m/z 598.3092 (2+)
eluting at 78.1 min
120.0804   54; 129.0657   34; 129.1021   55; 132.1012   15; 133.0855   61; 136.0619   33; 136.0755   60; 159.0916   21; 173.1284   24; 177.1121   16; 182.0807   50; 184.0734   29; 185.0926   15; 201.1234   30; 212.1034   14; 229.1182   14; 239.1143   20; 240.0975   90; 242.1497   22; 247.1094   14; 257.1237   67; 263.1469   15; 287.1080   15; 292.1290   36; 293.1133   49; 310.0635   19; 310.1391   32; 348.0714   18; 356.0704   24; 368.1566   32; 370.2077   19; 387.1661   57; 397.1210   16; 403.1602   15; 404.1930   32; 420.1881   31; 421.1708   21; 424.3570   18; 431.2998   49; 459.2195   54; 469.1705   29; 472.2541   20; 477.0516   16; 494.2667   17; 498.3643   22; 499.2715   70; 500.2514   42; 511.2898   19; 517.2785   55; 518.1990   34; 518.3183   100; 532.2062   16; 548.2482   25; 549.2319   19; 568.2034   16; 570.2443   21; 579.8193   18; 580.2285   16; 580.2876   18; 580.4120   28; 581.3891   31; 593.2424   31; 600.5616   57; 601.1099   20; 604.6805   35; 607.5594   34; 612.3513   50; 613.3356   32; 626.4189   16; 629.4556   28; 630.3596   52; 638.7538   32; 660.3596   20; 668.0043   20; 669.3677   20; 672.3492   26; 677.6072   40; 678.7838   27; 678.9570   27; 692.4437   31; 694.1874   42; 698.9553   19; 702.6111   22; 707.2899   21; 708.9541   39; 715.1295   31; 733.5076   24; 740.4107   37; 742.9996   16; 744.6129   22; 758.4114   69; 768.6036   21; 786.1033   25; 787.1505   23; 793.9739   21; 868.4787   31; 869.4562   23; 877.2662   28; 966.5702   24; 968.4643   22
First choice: QQFLIQQQY
Posterior probability: 0.99
Chemical formula: C55H82N14O16; Calculated mass: 1194.6033 Da; Mass error: +0.4 ppm; Explained intensity: 33%; Bonds covered: 7 of 8; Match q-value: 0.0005; Taxon: Homo sapiens; Observed mass: 1194.604 Da; Stretches of unproven order: none
Fragment assignments: imm. F (120.0804); imm. Y (136.0755); y1+ (182.0807); b2-H2O+ (239.1143); b2-NH3+ (240.0975); b2+ (257.1237); y2-H2O+ (292.1290); y2-NH3+ (293.1133); y2+ (310.1391); internal-IQQ (370.2077); b3-NH3+ (387.1661); b3+ (404.1930); y3-H2O+ (420.1881); y3-NH3+ (421.1708); b4-NH3+ (500.2514); b4+ (517.2785); y4-H2O+ (548.2482); y4-NH3+ (549.2319); b5-H2O+ (612.3513); b5-NH3+ (613.3356); b5+ (630.3596); b6-H2O+ (740.4107); b6+ (758.4114); b7-NH3+ (869.4562)

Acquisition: Sample species: Homo sapiens. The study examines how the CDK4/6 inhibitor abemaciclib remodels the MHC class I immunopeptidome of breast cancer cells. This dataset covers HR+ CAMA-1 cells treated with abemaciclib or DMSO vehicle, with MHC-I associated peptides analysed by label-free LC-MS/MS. Sample details: strain: CAMA-1; material: cell line; health: breast adenocarcinoma (HR+); treatment: abemaciclib. No protease step here; the peptides were measured undigested. For these measurements the instrument was LTQ FT.